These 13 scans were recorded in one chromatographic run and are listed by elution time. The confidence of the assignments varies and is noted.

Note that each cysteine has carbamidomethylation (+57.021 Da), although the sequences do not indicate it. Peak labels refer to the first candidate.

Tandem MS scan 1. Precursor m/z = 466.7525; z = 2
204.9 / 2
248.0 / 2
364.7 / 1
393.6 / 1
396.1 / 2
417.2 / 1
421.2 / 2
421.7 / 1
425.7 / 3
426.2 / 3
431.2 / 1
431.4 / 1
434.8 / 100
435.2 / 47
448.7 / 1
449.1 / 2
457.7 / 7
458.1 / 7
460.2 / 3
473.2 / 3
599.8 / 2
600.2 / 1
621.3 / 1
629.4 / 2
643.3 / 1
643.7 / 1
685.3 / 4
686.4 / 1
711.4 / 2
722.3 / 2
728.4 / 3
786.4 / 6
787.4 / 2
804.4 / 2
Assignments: 473.2 (y4); 629.4 (y5); 728.4 (y6); 460.2 (b4); 685.3 (b6); 786.4 (b7); 457.7 (parent-H2O²⁺); 686.4 (b6+i); 787.4 (b7+i)
Candidate: GM(ox)VRPQTK, probability 0.90
Calculated mass: 931.4909 Da
Observed mass: 931.490 Da

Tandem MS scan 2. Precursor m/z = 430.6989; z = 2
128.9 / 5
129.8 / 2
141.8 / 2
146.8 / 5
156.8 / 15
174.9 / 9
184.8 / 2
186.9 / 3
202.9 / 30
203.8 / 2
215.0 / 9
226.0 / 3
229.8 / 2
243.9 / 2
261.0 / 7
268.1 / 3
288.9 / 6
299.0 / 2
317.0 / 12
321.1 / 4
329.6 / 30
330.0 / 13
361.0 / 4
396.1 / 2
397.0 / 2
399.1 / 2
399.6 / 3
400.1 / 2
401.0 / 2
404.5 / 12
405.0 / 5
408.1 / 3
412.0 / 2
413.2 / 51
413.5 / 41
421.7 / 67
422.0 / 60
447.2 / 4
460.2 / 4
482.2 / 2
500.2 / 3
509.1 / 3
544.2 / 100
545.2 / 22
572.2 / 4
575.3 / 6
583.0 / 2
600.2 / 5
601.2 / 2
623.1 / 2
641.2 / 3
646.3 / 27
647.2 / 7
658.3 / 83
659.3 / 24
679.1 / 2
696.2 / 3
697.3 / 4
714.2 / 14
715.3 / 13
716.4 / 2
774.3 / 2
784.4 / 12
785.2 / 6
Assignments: 261.0 (y2); 447.2 (y3); 544.2 (y4); 658.3 (y5); 329.6 (y5²⁺); 202.9 (b2); 317.0 (b3); 600.2 (b5); 714.2 (b6); 641.2 (y5-NH3); 299.0 (b3-H2O); 396.1 (b4-H2O); 696.2 (b6-H2O); 174.9 (a2); 288.9 (a3); 572.2 (a5); 421.7 (parent-H2O²⁺); 545.2 (y4+i); 601.2 (b5+i); 659.3 (y5+i)
Candidate: SDNPWNK, probability 0.99
Calculated mass: 859.3824 Da
Observed mass: 859.383 Da

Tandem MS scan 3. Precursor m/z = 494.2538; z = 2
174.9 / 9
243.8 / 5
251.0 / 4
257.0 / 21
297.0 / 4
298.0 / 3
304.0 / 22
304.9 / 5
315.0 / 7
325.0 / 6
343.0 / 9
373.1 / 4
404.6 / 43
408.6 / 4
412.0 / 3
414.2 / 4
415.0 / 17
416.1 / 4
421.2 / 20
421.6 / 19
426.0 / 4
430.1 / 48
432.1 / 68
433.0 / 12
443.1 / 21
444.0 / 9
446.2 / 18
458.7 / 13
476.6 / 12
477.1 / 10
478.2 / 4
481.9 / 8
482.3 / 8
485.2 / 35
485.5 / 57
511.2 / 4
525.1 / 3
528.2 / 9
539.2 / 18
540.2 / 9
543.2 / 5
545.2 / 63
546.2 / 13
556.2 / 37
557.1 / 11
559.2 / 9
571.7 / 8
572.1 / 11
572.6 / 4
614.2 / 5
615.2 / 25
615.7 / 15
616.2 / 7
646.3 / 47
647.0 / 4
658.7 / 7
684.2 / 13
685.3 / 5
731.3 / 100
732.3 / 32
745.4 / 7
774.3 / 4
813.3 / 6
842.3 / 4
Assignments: 174.9 (y1); 304.0 (y2); 432.1 (y3); 545.2 (y4); 731.3 (y5); 430.1 (y6²⁺); 458.7 (y7²⁺); 257.0 (b3); 443.1 (b4); 556.2 (b5); 684.2 (b6); 813.3 (b7); 414.2 (y3-H2O); 415.0 (y3-NH3); 842.3 (y6-NH3); 426.0 (b4-NH3); 539.2 (b5-NH3); 528.2 (y4-NH3 or a5); 485.5 (parent-H2O²⁺); 416.1 (y3-NH3+i); 433.0 (y3+i); 540.2 (b5-NH3+i); 546.2 (y4+i); 557.1 (b5+i); 685.3 (b6+i); 732.3 (y5+i)
Candidate: AGQWLQER, probability 0.99
Calculated mass: 986.4934 Da
Observed mass: 986.493 Da

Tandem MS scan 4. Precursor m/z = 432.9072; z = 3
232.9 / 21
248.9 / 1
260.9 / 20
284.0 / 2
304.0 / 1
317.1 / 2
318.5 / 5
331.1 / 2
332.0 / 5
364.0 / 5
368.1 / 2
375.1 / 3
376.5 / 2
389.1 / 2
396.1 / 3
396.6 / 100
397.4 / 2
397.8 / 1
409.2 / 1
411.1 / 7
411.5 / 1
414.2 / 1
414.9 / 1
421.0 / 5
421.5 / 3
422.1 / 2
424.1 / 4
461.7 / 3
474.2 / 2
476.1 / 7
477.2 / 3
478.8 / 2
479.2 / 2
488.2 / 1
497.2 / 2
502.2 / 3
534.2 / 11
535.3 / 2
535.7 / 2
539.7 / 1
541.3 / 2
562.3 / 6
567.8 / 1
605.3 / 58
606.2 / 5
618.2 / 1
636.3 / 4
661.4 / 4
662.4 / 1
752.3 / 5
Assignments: 375.1 (y3); 476.1 (y4); 636.3 (y5); 368.1 (y6²⁺); 562.3 (b5); 661.4 (b6); 331.1 (b6²⁺); 411.1 (b7²⁺); 461.7 (b8²⁺); 497.2 (b9²⁺); 534.2 (a5); 477.2 (y4+i); 662.4 (b6+i)
Candidate: VHLLVVCTAER, probability 0.90
Calculated mass: 1295.7020 Da
Observed mass: 1295.700 Da

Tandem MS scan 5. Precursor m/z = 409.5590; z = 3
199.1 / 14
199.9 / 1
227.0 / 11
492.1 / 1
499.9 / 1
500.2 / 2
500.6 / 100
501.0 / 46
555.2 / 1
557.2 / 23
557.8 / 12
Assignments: 555.2 (y5); 500.6 (y9²⁺); 557.2 (y10²⁺); 227.0 (b2); 199.1 (a2)
Candidate: ILGQIFGHEGR, probability 0.90
Calculated mass: 1225.6568 Da
Protein: ABC transporter substrate-binding protein (HLI17_26095, A0A7Y2R985)
Observed mass: 1225.655 Da

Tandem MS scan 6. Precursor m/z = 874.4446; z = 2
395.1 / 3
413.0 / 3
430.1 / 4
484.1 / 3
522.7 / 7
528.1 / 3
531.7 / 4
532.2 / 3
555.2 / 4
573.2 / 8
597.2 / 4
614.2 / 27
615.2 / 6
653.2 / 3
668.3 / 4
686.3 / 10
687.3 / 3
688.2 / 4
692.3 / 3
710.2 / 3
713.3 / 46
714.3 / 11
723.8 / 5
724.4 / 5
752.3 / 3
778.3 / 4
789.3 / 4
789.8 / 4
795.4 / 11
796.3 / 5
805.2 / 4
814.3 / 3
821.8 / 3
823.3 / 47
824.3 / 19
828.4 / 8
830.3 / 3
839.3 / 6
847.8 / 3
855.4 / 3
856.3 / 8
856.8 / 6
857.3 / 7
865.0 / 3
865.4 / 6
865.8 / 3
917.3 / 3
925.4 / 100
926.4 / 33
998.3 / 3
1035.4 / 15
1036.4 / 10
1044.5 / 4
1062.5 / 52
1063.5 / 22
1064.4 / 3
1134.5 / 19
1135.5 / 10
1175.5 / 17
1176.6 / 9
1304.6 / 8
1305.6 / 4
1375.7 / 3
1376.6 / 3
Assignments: 430.1 (y4); 614.2 (y6); 713.3 (y7); 828.4 (y8); 925.4 (y9); 1062.5 (y10); 531.7 (y10²⁺); 1175.5 (y11); 1304.6 (y12); 1375.7 (y13); 688.2 (y13²⁺); 723.8 (y14²⁺); 789.3 (y15²⁺); 573.2 (b6); 686.3 (b7); 823.3 (b8); 1035.4 (b10); 1134.5 (b11); 597.2 (y6-NH3); 1044.5 (y10-H2O); 555.2 (b6-H2O); 668.3 (b7-H2O); 795.4 (a8); 865.4 (parent-H2O²⁺); 615.2 (y6+i); 687.3 (b7+i); 714.3 (y7+i); 824.3 (b8+i); 926.4 (y9+i); 1036.4 (b10+i); 1063.5 (y10+i); 1135.5 (b11+i); 1176.6 (y11+i); 1305.6 (y12+i); 1376.6 (y13+i)
Candidate: GLMAAEIHPDVPSPASR, probability 0.99
Calculated mass: 1746.8723 Da
Observed mass: 1746.875 Da

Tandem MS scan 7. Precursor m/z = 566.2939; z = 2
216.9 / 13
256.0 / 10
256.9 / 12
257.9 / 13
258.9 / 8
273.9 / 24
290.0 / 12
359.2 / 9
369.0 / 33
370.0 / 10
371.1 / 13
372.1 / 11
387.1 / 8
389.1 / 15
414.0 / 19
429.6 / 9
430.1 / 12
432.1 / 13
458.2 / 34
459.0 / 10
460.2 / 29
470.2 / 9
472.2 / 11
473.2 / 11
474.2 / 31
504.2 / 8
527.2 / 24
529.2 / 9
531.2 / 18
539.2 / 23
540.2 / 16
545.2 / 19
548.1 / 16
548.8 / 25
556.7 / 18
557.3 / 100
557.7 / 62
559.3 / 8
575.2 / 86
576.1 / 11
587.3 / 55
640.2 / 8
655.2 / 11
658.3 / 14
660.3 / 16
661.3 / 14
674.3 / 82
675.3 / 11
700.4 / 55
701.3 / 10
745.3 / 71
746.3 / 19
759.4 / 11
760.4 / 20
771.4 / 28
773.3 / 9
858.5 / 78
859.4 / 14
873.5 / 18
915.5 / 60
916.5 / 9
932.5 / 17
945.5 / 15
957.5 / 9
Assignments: 389.1 (y3); 545.2 (y4); 660.3 (y5); 773.3 (y6); 945.5 (y8); 257.9 (b3); 359.2 (b4); 472.2 (b5); 587.3 (b6); 858.5 (b8); 957.5 (b9); 557.3 (parent-H2O²⁺); 859.4 (b8+i)
Candidate: DAATIDRDVR, probability 0.75; ATWLDLQER, probability 0.10
More than one sequence is compatible with the scan.
Observed mass: 1130.573 Da

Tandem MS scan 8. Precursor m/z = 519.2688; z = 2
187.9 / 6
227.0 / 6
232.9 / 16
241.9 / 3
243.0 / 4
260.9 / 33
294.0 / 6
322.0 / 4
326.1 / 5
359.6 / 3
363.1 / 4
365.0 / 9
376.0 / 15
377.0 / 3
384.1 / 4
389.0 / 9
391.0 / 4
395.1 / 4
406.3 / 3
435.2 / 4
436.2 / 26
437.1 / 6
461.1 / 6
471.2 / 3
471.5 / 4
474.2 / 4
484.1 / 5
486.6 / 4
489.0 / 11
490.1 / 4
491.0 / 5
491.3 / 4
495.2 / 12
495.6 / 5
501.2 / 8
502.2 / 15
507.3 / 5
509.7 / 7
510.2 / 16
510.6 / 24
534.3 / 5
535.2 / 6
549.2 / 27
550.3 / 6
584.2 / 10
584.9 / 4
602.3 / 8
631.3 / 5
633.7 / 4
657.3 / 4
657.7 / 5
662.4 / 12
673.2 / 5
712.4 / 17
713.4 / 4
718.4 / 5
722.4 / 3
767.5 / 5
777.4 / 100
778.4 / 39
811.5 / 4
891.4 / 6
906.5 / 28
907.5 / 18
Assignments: 294.0 (y2); 365.0 (y3); 436.2 (y4); 549.2 (y5); 662.4 (y6); 777.4 (y7); 389.0 (y7²⁺); 906.5 (y8); 260.9 (b2); 376.0 (b3); 489.0 (b4); 602.3 (b5); 673.2 (b6); 891.4 (b8); 243.0 (b2-H2O); 471.2 (b4-H2O); 584.2 (b5-H2O); 232.9 (a2); 461.1 (a4); 510.2 (parent-H2O²⁺); 377.0 (b3+i); 437.1 (y4+i); 490.1 (b4+i); 550.3 (y5+i); 778.4 (y7+i); 907.5 (y8+i)
Candidate: MEDLLAAFK, probability 0.99
Calculated mass: 1036.5263 Da
Observed mass: 1036.523 Da

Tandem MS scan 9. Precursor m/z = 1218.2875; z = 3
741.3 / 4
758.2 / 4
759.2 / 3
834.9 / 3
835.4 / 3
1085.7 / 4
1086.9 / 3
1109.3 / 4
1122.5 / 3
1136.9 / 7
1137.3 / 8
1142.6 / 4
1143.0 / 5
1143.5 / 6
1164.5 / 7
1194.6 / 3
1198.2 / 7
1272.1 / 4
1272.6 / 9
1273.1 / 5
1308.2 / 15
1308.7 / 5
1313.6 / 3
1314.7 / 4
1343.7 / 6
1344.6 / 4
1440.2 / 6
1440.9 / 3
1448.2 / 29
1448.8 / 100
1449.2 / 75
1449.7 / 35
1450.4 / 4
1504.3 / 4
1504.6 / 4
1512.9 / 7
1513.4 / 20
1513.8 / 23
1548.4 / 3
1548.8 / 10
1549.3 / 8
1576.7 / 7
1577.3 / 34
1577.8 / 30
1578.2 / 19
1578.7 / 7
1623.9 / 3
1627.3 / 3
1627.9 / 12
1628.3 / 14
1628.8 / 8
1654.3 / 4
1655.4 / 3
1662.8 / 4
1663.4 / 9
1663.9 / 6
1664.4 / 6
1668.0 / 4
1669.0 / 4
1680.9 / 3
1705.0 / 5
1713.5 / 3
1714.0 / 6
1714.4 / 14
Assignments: 1313.6 (y12); 1272.6 (y23²⁺); 1448.2 (y27²⁺); 1512.9 (y28²⁺); 1548.4 (y29²⁺); 1627.3 (y31²⁺); 1662.8 (y32²⁺); 1713.5 (y33²⁺); 1440.9 (b15); 1669.0 (b32²⁺); 1194.6 (b13-NH3); 1308.7 (b14-H2O)
Candidate: NITATGAEPLAATDNLNFGNPEKPEIMGQLVEAVK, probability 0.90
Calculated mass: 3651.8454 Da
Protein: Phosphoribosylformylglycinamidine synthase subunit PurL (purL, A0A7Y2R641)
Observed mass: 3651.841 Da

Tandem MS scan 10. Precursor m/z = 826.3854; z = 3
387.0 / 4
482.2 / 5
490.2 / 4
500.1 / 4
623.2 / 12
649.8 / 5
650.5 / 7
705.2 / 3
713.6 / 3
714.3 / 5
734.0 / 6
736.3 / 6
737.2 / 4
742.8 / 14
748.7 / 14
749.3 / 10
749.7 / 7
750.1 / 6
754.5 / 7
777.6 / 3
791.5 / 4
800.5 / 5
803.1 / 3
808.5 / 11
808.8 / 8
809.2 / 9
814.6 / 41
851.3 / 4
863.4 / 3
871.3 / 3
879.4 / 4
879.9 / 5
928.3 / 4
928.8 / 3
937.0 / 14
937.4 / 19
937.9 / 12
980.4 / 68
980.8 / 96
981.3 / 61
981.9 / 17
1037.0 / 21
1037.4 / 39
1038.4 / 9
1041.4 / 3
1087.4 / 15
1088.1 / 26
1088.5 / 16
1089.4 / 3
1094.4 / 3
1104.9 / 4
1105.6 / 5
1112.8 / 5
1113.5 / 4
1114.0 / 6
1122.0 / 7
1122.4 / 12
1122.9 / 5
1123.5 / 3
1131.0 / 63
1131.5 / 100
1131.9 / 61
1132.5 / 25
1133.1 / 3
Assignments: 623.2 (y5); 736.3 (y6); 851.3 (y7); 649.8 (y11²⁺); 749.3 (y13²⁺); 879.4 (y15²⁺); 937.4 (y16²⁺); 980.8 (y17²⁺); 1037.4 (y18²⁺); 1087.4 (y19²⁺); 1131.5 (y20²⁺); 737.2 (y6+i)
Candidate: SESTLSDIFAQGFDKDLGEFDR, probability 0.99
Calculated mass: 2476.1394 Da
Observed mass: 2476.134 Da

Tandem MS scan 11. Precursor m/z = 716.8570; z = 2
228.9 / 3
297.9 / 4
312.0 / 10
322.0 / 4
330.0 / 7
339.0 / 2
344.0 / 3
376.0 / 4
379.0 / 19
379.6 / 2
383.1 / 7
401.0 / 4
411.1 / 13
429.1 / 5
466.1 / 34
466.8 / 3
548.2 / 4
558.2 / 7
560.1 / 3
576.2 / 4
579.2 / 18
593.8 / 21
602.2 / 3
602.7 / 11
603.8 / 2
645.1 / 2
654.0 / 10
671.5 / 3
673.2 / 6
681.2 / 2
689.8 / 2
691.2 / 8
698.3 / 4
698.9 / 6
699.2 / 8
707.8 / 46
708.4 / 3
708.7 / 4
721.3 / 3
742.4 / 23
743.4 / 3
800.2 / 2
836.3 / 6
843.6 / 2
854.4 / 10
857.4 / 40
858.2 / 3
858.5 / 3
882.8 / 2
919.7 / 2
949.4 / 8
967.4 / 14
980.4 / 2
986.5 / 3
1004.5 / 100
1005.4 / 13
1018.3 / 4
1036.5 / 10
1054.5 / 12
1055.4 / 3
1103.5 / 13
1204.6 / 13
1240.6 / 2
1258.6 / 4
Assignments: 322.0 (y2); 379.0 (y3); 466.1 (y4); 579.2 (y5); 742.4 (y6); 857.4 (y7); 1004.5 (y8); 1103.5 (y9); 1204.6 (y10); 602.7 (y10²⁺); 330.0 (b3); 576.2 (b5); 691.2 (b6); 854.4 (b7); 967.4 (b8); 1054.5 (b9); 1258.6 (b11); 986.5 (y8-H2O); 593.8 (y10-H2O²⁺); 312.0 (b3-H2O); 411.1 (b4-H2O); 558.2 (b5-H2O); 673.2 (b6-H2O); 836.3 (b7-H2O); 949.4 (b8-H2O); 1036.5 (b9-H2O); 1240.6 (b11-H2O); 548.2 (a5); 707.8 (parent-H2O²⁺); 743.4 (y6+i); 858.2 (y7+i); 1005.4 (y8+i); 1055.4 (b9+i)
Candidate: LDTVFDYLSGFR, probability 0.99
Calculated mass: 1431.7034 Da
Observed mass: 1431.699 Da

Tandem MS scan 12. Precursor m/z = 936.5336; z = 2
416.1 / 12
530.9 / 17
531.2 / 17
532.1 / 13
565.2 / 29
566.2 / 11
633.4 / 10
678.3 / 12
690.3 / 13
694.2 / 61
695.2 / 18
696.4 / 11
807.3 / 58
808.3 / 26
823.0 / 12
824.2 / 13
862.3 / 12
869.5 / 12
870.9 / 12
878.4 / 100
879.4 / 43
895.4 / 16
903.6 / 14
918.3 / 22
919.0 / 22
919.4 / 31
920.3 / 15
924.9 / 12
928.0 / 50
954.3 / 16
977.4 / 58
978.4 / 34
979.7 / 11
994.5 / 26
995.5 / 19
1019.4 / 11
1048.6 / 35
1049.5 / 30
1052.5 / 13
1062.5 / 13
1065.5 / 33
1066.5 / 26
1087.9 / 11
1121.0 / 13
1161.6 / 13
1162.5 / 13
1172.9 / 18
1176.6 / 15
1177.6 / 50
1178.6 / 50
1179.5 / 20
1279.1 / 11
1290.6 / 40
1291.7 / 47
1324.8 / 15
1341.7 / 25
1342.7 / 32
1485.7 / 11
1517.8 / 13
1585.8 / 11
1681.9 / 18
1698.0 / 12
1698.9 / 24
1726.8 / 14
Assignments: 416.1 (y3); 531.2 (y4); 694.2 (y5); 807.3 (y6); 878.4 (y7); 977.4 (y8); 1048.6 (y9); 1177.6 (y10); 1290.6 (y11); 1517.8 (y13); 895.4 (b8); 994.5 (b9); 1065.5 (b10); 1178.6 (b11); 1341.7 (b12); 1698.0 (b15); 565.2 (b5-NH3); 678.3 (b6-NH3); 1161.6 (b11-NH3); 566.2 (b5-NH3+i); 695.2 (y5+i); 808.3 (y6+i); 879.4 (y7+i); 978.4 (y8+i); 995.5 (b9+i); 1049.5 (y9+i); 1066.5 (b10+i); 1179.5 (b11+i)
Candidate: QLLNIIEAVALYDQIR, probability 0.99
Calculated mass: 1871.0516 Da
Observed mass: 1871.053 Da

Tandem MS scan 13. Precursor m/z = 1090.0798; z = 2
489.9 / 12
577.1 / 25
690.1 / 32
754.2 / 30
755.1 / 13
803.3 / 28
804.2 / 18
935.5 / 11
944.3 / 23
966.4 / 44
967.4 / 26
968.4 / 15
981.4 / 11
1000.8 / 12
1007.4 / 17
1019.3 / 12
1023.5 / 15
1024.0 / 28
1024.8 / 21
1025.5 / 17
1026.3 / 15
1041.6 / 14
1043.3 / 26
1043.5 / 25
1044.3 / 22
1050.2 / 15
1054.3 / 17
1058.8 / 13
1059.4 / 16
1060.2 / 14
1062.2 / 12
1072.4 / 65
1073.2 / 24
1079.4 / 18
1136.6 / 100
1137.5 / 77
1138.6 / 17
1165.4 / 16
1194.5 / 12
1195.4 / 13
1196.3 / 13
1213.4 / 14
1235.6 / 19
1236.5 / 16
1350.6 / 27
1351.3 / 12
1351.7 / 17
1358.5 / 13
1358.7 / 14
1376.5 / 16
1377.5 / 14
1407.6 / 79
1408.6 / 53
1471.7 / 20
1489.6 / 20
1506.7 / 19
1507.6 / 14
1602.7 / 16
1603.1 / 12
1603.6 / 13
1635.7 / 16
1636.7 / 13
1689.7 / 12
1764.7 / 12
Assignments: 577.1 (y5); 690.1 (y6); 803.3 (y7); 966.4 (y8); 1079.4 (y9); 1136.6 (y10); 1235.6 (y11); 1350.6 (y12); 1407.6 (y13); 1506.7 (y14); 1635.7 (y15); 1764.7 (y16); 944.3 (b9); 1043.3 (b10); 1213.4 (b12); 1376.5 (b13); 1489.6 (b14); 1602.7 (b15); 1689.7 (b16); 754.2 (b7-H2O); 1025.5 (b10-H2O); 1195.4 (b12-H2O); 1358.5 (b13-H2O); 1471.7 (b14-H2O); 1072.4 (a11); 755.1 (b7-H2O+i); 804.2 (y7+i); 967.4 (y8+i); 1137.5 (y10+i); 1236.5 (y11+i); 1377.5 (b13+i); 1408.6 (y13+i); 1507.6 (y14+i); 1636.7 (y15+i)
Candidate: TVTIEEVGDVGLYLLSDLSR, probability 0.99
Calculated mass: 2178.1420 Da
Observed mass: 2178.145 Da

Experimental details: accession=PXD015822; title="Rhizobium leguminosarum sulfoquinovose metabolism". The sample originates from Rhizobium cf. leguminosarum. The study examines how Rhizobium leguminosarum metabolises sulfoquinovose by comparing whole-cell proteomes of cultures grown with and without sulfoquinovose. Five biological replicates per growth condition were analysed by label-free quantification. The sample: material: whole cell lysate; treatment: sulfoquinovose. The protease used was trypsin. Mass spectrometer: LTQ Orbitrap Elite. Fragmentation method: CID. Fragment masses are of low resolution, good to about 0.5 m/z.